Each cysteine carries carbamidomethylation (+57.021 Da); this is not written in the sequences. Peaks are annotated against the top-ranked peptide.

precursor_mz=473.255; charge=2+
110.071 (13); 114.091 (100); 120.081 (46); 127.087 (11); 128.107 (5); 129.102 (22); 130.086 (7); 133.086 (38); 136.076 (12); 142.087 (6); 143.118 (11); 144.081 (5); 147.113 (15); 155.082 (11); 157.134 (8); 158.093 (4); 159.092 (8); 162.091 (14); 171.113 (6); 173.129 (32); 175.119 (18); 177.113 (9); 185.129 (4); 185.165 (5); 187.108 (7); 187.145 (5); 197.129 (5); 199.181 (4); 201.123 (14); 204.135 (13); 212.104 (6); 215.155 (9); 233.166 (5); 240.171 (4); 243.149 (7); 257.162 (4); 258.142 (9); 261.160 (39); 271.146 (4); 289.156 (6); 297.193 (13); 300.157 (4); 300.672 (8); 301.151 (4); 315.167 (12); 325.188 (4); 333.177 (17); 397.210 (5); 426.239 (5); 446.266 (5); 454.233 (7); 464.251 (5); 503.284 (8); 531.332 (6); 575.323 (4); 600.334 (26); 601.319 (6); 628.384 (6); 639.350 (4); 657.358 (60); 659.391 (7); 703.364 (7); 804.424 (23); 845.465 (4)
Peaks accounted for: 147.113 y1; 204.135 y2; 333.177 y3; 446.266 y4; 503.284 y5; 600.334 y6; 300.672 y6++; 657.358 y7; 804.424 y8; 142.087 b1; 289.156 b2; 129.102 y1-H2O; 130.086 y1-NH3; 187.108 y2-NH3; 315.167 y3-H2O; 639.350 y7-H2O; 271.146 b2-H2O; 114.091 a1; 261.160 a2; 464.251 precursor-H2O++; 127.087 int(GP-CO); 143.118 int(GI-CO); 155.082 int(GP); 171.113 int(GI); 212.104 int(GPG); 300.157 int(GIE); 325.188 int(GPGI); 397.210 int(PGIE); 454.233 int(PGIEG); 120.081 imm(F)
Interpretation: [Acetyl]-VFGPGIEGK
ID confidence: 85%
Lower-ranked matches: something unlisted [15%]
Modifications: acetylation on the N-terminus; Intensity explained: 62%; From protein: Filamin-B (FLNB, O75369); Neutral mass: 944.495 Da; Order not shown by the fragments: none

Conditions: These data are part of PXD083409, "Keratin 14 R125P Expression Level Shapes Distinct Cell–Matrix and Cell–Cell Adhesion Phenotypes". Sampled organism(s): Homo sapiens. Sample conditions: material: integrin adhesion complexes from keratinocytes; time: 72 h culture; extract: DTBP-crosslinked integrin adhesion complex isolation, in-gel trypsin digestion. Enzyme used for proteolysis: trypsin. The data come from Q Exactive HF.